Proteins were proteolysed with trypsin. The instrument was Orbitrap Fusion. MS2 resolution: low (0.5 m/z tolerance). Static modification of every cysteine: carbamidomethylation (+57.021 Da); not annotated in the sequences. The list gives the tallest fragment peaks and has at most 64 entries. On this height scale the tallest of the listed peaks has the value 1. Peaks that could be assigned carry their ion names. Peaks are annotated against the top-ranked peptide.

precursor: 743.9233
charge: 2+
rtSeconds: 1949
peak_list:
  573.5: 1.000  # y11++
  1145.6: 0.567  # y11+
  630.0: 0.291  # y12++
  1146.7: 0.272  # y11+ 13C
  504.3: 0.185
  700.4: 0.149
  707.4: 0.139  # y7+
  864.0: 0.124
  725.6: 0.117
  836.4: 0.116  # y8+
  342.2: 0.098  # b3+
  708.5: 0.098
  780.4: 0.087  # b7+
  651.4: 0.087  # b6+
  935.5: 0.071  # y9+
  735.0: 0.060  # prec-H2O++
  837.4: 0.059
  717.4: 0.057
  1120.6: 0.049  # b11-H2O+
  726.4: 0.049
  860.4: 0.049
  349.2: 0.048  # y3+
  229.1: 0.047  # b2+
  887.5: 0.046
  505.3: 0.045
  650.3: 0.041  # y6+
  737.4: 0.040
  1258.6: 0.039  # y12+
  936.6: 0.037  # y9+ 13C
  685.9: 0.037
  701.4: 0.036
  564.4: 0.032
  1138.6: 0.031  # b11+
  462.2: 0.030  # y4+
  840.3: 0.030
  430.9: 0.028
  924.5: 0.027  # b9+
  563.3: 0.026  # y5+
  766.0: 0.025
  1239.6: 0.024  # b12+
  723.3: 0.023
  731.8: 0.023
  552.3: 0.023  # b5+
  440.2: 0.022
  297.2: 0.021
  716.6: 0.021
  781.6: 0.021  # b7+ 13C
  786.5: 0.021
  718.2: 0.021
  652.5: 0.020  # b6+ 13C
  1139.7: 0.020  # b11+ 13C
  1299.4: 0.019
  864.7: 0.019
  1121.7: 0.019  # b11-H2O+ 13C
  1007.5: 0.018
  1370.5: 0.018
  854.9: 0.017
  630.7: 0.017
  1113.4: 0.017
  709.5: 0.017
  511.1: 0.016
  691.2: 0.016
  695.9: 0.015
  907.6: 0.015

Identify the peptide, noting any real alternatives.
DILPIVEGSTITTK (confident, 99%)

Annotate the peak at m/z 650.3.
The m/z 650.3 peak is y6+, meaning the last 6 residues (STITTK), charge 1+.

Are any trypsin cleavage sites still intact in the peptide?
No site was missed.

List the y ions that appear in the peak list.
y3, y4, y5, y6, y7, y8, y9, y11 and y12.